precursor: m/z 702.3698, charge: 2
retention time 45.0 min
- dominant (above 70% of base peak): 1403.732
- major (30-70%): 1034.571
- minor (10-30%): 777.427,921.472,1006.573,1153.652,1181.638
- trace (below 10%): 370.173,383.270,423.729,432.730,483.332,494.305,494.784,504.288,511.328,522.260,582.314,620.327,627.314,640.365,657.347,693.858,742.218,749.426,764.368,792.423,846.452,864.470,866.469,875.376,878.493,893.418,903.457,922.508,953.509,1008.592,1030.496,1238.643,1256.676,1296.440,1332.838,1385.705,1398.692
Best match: RLLQEHSGIFGF (99%)
Mods: none
Formula: C65H98N18O17
Calculated mass: 1402.7357 Da
Precursor mass error: -7.6 ppm
Share of listed intensity explained: 84%
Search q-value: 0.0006
Taxon: Homo sapiens
Order not fixed by the main ion series: R1-L3
Fragment assignments:
370.173	y3
627.314	y6
764.368	y7
893.418	y8
383.270	b3
511.328	b4
640.365	b5
777.427	b6
864.470	b7
432.730	b7 2+
921.472	b8
1034.571	b9
1181.638	b10
1238.643	b11
875.376	y8-H2O
494.305	b4-NH3
846.452	b7-H2O
423.729	b7-H2O 2+
903.457	b8-H2O
582.314	b10-H2O 2+
483.332	a4
749.426	a6
1006.573	a9
693.858	prec-NH3 2+
1403.732	prec

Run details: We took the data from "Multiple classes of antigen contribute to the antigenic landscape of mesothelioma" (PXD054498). This sample is of Homo sapiens origin. Proteolytic digestion was not part of the sample preparation. Mass spectrometer: Bruker Daltonics timsTOF series.